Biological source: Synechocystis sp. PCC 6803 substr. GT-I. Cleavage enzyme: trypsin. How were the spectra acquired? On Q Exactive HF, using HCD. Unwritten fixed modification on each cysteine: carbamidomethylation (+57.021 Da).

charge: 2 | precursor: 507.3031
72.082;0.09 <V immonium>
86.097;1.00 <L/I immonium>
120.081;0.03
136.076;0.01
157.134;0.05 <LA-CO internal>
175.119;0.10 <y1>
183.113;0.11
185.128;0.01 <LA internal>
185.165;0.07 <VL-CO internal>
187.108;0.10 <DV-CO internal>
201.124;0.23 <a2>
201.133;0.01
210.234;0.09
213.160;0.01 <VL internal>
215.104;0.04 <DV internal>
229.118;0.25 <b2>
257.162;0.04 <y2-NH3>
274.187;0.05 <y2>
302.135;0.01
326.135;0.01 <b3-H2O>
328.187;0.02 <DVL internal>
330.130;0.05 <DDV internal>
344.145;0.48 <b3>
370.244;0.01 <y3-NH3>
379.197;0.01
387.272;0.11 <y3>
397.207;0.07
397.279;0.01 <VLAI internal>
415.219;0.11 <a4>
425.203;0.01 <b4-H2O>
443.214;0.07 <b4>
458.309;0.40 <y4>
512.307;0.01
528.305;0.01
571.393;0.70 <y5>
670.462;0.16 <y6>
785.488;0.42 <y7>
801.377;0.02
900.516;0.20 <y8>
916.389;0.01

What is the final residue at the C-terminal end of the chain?
Arginine, written R.

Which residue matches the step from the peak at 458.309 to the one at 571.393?
The step is 113.084; leucine or isoleucine (L/I) has residue mass 113.084 and matches it.

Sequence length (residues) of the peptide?
Its length is 9 residues.

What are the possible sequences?
LDDVLAIVR
P(correct): 0.99

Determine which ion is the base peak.
The peak at m/z 86.097 is the ion L/I immonium, which here means the immonium ion of leucine or isoleucine.

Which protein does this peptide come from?
Tryptophan synthase alpha chain (trpA, P77960), residues 78 to 86.

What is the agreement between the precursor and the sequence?
With a calculated m/z of 507.3031, the error comes to 0.0 ppm.